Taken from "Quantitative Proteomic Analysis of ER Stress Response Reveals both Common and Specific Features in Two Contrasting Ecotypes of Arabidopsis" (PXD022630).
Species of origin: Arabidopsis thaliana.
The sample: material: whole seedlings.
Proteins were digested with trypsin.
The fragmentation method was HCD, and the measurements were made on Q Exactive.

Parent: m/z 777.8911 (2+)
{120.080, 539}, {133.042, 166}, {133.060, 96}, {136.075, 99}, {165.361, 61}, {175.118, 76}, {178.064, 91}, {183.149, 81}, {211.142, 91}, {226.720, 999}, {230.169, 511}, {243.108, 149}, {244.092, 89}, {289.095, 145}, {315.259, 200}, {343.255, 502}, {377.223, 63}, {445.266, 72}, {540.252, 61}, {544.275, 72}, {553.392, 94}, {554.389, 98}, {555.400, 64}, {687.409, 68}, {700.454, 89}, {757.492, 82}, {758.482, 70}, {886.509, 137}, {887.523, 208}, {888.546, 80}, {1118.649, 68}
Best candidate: (tmt)-IPLFGEFTC(cam)QN [0.99]
Formula: C68[13C]4H108N15[15N]O20S
Calculated monoisotopic mass: 1553.7751 Da
Mass error: -4.8 ppm
Bond coverage: 6 of 10
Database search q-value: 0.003
Observed mass: 1553.768 Da
Residues the ladder does not order: P2-L3, F7-Q10
Interpreted peaks:
120.080: Imm-F
133.042: Imm-C(cam)
133.060: y1+
230.169: cleaved tag
243.108: y2-H2O+
244.092: y2-NH3+
315.259: a1+
343.255: b1+
544.275: int(PLFGE)
553.392: b3+
700.454: b4+
757.492: b5+
886.509: b6+